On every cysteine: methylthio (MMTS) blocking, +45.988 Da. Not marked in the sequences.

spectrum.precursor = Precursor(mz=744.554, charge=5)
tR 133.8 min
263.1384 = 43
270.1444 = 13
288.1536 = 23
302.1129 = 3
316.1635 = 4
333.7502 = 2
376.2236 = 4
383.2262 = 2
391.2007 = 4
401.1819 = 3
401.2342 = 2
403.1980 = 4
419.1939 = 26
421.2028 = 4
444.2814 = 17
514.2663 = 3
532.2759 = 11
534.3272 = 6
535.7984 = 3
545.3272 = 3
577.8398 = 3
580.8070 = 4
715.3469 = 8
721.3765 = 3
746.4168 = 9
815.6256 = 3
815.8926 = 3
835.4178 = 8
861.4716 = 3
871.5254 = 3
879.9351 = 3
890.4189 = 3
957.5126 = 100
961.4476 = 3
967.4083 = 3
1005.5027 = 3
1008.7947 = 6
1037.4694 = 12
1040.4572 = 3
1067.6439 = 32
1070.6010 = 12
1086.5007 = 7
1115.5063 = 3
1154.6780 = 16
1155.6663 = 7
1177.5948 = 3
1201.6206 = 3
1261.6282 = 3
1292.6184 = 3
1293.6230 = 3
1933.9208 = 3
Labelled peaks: y4 (444.2814); y6 +CK (721.3765); y7 +N (835.4178); y9 +GI (1005.5027); y11 +AT (1177.5948); y12 +D (1292.6184); y13++ +H (715.3469); y16++ +ETV (879.9351); y17++ +Y (961.4476); b2 +YV (263.1384); b3 +L (376.2236); b16-H2O++ (890.4189); y12 isotope (1293.6230)
Best match: YVLSFSEDQIRGEDASYETVHDATGINCKPLSK (90%)
Molecular formula: C160H248N42O56S2
Calculated monoisotopic mass: 3717.7291 Da
Intensity explained: 23%
Backbone bonds with an ion: 11 of 32
From protein: Phospholipid-transporting ATPase accessory subunit LEM3 (LEM3, P42838)
Protein positions: 189-221
Protein's organism: Saccharomyces cerevisiae
Observed mass: 3717.734 Da
Another precursor seems to contribute: SSLMIPNPQQFVK/2 at m/z 744.90, with b3 (288.1536); b4 (419.1939); b5 (532.2759); y6 (746.4168); y8 (957.5126); y9 (1070.6010)

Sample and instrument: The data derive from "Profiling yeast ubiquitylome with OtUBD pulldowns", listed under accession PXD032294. The analysed material came from Saccharomyces cerevisiae. Conditions of this sample: material: whole cell lysate, affinity pulldown eluate; medium: YPD; time: mid-exponential phase. Digest: trypsin. The instrument used was Q Exactive.